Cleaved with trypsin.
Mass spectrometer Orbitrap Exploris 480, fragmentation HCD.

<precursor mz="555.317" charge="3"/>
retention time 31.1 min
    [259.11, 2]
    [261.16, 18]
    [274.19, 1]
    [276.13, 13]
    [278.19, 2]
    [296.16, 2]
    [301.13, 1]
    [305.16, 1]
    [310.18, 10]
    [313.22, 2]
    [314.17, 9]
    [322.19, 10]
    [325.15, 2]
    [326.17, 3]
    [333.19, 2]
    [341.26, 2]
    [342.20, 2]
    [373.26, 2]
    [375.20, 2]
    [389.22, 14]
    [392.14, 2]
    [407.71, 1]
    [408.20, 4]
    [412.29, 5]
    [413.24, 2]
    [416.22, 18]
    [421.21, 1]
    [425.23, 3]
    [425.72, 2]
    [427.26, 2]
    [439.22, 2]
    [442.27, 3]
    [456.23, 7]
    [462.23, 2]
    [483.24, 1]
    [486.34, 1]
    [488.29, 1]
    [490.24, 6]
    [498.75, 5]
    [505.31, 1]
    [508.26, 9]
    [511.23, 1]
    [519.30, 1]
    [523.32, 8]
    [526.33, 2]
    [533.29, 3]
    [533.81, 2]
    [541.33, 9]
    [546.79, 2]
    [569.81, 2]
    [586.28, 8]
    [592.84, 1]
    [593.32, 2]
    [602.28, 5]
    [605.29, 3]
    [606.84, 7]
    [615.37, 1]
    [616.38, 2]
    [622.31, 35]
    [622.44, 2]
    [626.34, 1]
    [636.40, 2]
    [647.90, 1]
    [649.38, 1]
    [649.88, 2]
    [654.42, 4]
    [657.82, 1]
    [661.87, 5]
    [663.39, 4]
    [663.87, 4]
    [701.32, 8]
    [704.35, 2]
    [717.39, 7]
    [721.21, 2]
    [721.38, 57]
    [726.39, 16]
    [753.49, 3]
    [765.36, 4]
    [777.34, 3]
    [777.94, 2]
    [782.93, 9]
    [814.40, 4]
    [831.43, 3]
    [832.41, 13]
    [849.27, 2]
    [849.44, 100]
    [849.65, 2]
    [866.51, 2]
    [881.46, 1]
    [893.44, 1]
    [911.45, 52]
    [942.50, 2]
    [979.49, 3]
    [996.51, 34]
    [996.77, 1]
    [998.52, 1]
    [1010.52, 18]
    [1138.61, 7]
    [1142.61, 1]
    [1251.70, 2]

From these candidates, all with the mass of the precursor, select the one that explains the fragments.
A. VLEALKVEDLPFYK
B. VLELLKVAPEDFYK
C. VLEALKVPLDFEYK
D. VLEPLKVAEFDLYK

C fits best. In terms of matched b and y ions, the counts are 16 for A, 6 for B, 21 for C and 7 for D.

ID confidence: high
Fragment matches:
310.18 → y2 +YK
439.22 → y3 +E
586.28 → y4 +F
701.32 → y5 +D
814.40 → y6 +L
407.71 → y6(2+)
911.45 → y7 +P
456.23 → y7(2+)
1010.52 → y8 +V
1138.61 → y9 +K
569.81 → y9(2+)
1251.70 → y10 +L
626.34 → y10(2+)
661.87 → y11(2+) +A
726.39 → y12(2+) +E
782.93 → y13(2+) +L
342.20 → b3 +VLE
413.24 → b4 +A
526.33 → b5 +L
654.42 → b6 +K
753.49 → b7 +V
421.21 → y3-H2O
893.44 → y7-H2O
717.39 → y12-H2O(2+)
636.40 → b6-H2O
296.16 → int LEA-H2O
313.22 → int ALK
314.17 → int LEA
326.17 → int PLD
341.26 → int LKV
392.14 → int DFE
412.29 → int ALKV
427.26 → int LEAL
442.27 → int EALK
602.28 → int PLDFE
Likely interfering peptide: IFQVNWFR (2+, m/z 555.29): b2 261.16, y2 322.19, b3 389.22, b4 488.29, y3 508.26, y4 622.31, y5 721.38, y6 849.44, y7 996.51